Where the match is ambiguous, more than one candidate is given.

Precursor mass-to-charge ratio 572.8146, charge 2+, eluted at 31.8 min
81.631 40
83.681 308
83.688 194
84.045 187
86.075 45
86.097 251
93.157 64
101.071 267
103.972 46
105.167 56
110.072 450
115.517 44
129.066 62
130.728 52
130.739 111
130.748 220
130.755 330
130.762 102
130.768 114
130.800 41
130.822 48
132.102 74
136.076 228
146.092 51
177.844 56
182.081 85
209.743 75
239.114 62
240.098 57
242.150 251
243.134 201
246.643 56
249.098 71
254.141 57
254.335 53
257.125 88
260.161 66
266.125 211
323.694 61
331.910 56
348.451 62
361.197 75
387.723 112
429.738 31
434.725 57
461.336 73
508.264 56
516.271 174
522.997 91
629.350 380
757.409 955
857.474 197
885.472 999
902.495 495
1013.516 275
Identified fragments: 132.102 [y1 +L] | 260.161 [y2 +Q] | 266.125 [b2 +HQ] | 516.271 [b4 +LH] | 629.350 [b5 +L] | 757.409 [b6 +Q] | 885.472 [b7 +Q] | 1013.516 [b8 +Q] | 242.150 [y2-H2O] | 243.134 [y2-NH3] | 249.098 [b2-NH3] | 361.197 [b3-H2O] | 434.725 [b7-NH3 2+] | 857.474 [a7] | 257.125 [int(QQ)] | 84.045 [immonium Q-NH3] | 86.097 [immonium L/I] | 101.071 [immonium Q] | 110.072 [immonium H]
Best match: HQLHLQQQL, 98%
Modifications: none
Molecular formula: C50H81N17O14
Monoisotopic mass: 1143.6149 Da
Mass error: -0.2 ppm
Backbone bonds with an ion: 6 of 8
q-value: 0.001
From protein: Immediate early response gene 5-like protein (IER5L, Q5T953)
Location: 118-126
Taxon: Homo sapiens
Stretches of unproven order: H1-Q2, L3-H4

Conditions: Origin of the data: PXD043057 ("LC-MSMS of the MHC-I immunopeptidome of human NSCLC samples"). The sample comes from Homo sapiens. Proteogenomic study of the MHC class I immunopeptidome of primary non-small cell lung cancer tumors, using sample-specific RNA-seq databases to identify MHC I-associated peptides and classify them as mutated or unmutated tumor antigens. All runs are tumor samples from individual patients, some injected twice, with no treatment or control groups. Experimental condition: material: lung tumor tissue; clinical group: non-small cell lung carcinoma; extract: MHC class I immunoprecipitation (W6/32), eluted peptides. Digestion protocol: none (no protease). MS used: orbitrap.